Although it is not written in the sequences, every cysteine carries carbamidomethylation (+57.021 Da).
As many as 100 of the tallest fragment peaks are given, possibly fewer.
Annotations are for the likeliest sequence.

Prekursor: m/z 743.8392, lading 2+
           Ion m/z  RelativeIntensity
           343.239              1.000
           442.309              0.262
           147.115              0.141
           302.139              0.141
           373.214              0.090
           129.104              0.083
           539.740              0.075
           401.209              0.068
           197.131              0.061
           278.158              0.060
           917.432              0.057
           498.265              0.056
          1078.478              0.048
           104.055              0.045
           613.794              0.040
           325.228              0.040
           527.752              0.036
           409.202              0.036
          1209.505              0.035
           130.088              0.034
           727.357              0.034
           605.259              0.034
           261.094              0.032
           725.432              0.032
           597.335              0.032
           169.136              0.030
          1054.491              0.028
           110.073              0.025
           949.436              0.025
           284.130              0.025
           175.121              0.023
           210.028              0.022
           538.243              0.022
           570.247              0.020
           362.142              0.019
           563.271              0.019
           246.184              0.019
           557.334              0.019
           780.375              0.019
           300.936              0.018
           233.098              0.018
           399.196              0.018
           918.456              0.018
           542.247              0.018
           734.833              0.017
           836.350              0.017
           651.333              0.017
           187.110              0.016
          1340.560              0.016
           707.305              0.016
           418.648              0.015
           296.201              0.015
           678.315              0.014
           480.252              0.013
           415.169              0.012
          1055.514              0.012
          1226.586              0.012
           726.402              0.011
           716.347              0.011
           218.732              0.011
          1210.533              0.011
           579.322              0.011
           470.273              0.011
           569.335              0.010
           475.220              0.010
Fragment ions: 147.115 = y1, 278.158 = y2, 409.202 = y3, 538.243 = y4, 651.333 = y5, 780.375 = y6, 917.432 = y7, 1054.491 = y8, 527.752 = y8++, 563.271 = y9++, 1226.586 = y10, 613.794 = y10++, 678.315 = y11++, 261.094 = b2, 362.142 = b3, 570.247 = b5, 707.305 = b6, 836.350 = b7, 949.436 = b8, 475.220 = b8++, 1078.478 = b9, 539.740 = b9++, 1209.505 = b10, 605.259 = b10++, 1340.560 = b11, 129.104 = y1-H2O, 130.088 = y1-NH3, 415.169 = b4-H2O, 233.098 = a2, 542.247 = a5, 734.833 = prec-H2O++, 284.130 = int(ETA-H2O), 302.139 = int(ETA), 104.055 = imm(M), 110.073 = imm(H)
Putative IDs:
1. METAHHEIEMMK: 0.99
Mods: none
Bonds covered: 11 of 11
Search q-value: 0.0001
From protein: Guanylate kinase (gmk, A0A1D2LYA5)
Measured neutral mass: 1485.664 Da
Order not fixed by the main ion series: none

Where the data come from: Conditions of this sample: material: bacterial cells; medium: meat simulation medium; time: exponential growth phase. The protein sample was treated with trypsin for digestion. Instrument and fragmentation method: Q Exactive HF-X, HCD.